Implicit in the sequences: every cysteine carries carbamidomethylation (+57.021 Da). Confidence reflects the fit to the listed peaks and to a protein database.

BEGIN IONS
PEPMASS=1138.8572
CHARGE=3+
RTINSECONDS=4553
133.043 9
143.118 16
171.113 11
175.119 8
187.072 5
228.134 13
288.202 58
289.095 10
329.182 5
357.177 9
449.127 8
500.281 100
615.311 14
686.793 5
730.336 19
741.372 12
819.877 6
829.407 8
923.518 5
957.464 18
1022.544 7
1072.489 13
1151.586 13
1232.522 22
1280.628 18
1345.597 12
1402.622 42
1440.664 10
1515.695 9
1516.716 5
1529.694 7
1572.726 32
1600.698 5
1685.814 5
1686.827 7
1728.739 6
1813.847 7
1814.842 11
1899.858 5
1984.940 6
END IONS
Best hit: AVGEPMRPLAEECCQLGLGLCDQVDDPDLR via the M+1 peak (very likely)
Modifications: only the fixed ones | Formula: C140H229N41O50S4 | Calculated mass: 3412.5520 Da | Protein match: Importin-4 (IPO4, Q8TEX9) | Organism: Homo sapiens | Order not fixed by the main ion series: A1-V2, P5-R7, P8-A10, P27-D28
Fragment assignments: 175.119 (y1) | 288.202 (y2) | 500.281 (y4) | 615.311 (y5) | 730.336 (y6) | 829.407 (y7) | 957.464 (y8) | 1072.489 (y9) | 1232.522 (y10) | 1345.597 (y11) | 1402.622 (y12) | 1515.695 (y13) | 1572.726 (y14) | 1685.814 (y15) | 171.113 (b2) | 228.134 (b3) | 357.177 (b4) | 741.372 (b7) | 1022.544 (b10) | 1151.586 (b11) | 1280.628 (b12) | 1440.664 (b13) | 1600.698 (b14) | 1728.739 (b15) | 143.118 (a2) | 329.182 (a4) | 187.072 (int(GE)) | 289.095 (int(CQ)) | 449.127 (int(CCQ)) | 133.043 (imm(C(cam))) | 1686.827 (y15 13C)

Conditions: Sample from Homo sapiens. Experimental condition: clinical group: histologically normal; time: adult; material: ovary; extract: SDS-PAGE gel protein fractionation; method: gel fractionation, LTQ Orbitrap Elite; fraction: 08. Protease: trypsin. MS/MS fragmentation: HCD.